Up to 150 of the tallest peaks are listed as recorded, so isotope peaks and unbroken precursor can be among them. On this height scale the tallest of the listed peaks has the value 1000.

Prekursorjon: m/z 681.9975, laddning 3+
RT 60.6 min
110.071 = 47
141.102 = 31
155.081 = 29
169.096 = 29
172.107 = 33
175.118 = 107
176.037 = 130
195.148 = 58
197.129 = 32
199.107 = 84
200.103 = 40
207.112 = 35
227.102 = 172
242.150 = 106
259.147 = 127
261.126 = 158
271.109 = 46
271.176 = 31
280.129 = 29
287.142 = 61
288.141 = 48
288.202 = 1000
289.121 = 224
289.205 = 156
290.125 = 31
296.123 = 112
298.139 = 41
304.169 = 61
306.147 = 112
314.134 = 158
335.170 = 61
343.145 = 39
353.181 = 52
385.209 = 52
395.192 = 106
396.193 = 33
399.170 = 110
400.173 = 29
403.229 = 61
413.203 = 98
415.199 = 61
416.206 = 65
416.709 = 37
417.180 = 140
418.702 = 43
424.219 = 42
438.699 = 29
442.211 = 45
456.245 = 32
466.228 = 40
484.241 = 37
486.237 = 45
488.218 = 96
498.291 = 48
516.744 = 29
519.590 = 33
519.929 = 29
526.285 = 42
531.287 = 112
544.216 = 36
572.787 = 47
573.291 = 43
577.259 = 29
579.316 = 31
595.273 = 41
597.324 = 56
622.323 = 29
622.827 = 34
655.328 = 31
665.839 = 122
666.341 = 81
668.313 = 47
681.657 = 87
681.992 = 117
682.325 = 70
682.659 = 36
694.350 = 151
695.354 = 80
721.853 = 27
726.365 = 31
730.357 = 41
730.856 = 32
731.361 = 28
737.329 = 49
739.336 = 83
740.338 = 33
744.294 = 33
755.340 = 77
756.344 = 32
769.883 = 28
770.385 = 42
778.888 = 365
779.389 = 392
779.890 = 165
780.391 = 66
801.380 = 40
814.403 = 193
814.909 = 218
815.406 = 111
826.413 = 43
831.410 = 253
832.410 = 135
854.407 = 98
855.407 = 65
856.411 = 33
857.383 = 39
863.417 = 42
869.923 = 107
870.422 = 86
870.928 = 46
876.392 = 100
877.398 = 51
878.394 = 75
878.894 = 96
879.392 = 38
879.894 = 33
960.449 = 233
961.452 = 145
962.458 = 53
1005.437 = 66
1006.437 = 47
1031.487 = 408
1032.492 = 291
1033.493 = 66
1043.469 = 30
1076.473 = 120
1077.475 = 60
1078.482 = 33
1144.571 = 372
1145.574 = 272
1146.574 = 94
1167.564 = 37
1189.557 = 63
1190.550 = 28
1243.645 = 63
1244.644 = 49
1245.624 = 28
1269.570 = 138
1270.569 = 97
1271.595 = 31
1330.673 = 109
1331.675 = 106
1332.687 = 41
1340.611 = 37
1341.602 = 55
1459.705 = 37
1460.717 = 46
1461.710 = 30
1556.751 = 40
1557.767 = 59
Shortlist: {"(fo)-M(ox)LQAPESVLAEHYQDLR": 0.90}
Formula: C88H138N24O30S
Monoisotopic mass: 2042.9731 Da
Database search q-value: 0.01
Observed mass: 2042.971 Da
Assigned peaks: y1 at 175.118 | y2 at 288.202 | y3 at 403.229 | y4 at 531.287 | y5 at 694.350 | y6 at 831.410 | y6++ at 416.206 | y7 at 960.449 | y8 at 1031.487 | y9 at 1144.571 | y9++ at 572.787 | y10 at 1243.645 | y10++ at 622.323 | y11 at 1330.673 | y11++ at 665.839 | y12 at 1459.705 | y12++ at 730.357 | y13++ at 778.888 | y14++ at 814.403 | b1 at 176.037 | b2 at 289.121 | b3 at 417.180 | b4 at 488.218 | b15++ at 878.894 | y2-NH3 at 271.176 | y12-NH3++ at 721.853 | y13-H2O++ at 769.883 | y15-NH3++ at 869.923 | b2-H2O at 271.109 | b3-CH4SO at 353.181 | b3-H2O at 399.170 | b4-CH4SO at 424.219 | a2 at 261.126 | precursor+++ at 681.992 | int. AP-CO at 141.102 | int. AP at 169.096 | int. QA-CO at 172.107 | int. PE-CO at 199.107 | int. QA at 200.103 | int. PE at 227.102 | int. LQ at 242.150 | int. APE-H2O at 280.129 | int. PES-H2O at 296.123 | int. APE at 298.139 | int. PES at 314.134 | int. PESV at 413.203 | int. PESVL at 526.285 | int. HYQD at 544.216 | int. PESVLA at 597.324 | immonium H at 110.071 | y2 M+1 at 289.205 | b2 M+1 at 290.125 | b3-H2O M+1 at 400.173 | y6++ M+1 at 416.709 | y9++ M+1 at 573.291 | y10++ M+1 at 622.827 | y11++ M+1 at 666.341 | precursor+++ M+1 at 682.325 | precursor+++ M+2 at 682.659 | y5 M+1 at 695.354 | y12++ M+1 at 730.856 | y12++ M+2 at 731.361 | y13-H2O++ M+1 at 770.385 | y13++ M+1 at 779.389 | y13++ M+2 at 779.890 | y13++ M+3 at 780.391 | y14++ M+1 at 814.909 | y14++ M+2 at 815.406 | y6 M+1 at 832.410 | y15-NH3++ M+1 at 870.422 | y15-NH3++ M+2 at 870.928 | b15++ M+1 at 879.392 | b15++ M+2 at 879.894 | y7 M+1 at 961.452 | y7 M+2 at 962.458 | y8 M+1 at 1032.492 | y8 M+2 at 1033.493 | y9 M+1 at 1145.574 | y9 M+2 at 1146.574 | y10 M+1 at 1244.644 | y11 M+1 at 1331.675 | y11 M+2 at 1332.687 | y12 M+1 at 1460.717 | y12 M+2 at 1461.710

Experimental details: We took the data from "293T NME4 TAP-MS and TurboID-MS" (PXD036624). The origin of the sample is Homo sapiens. Sample details: strain: HEK293T; material: cells; treatment: bait: NME4. Proteins were subjected to digestion with trypsin. Instrument used: Q Exactive HF. Fragmentation used: HCD.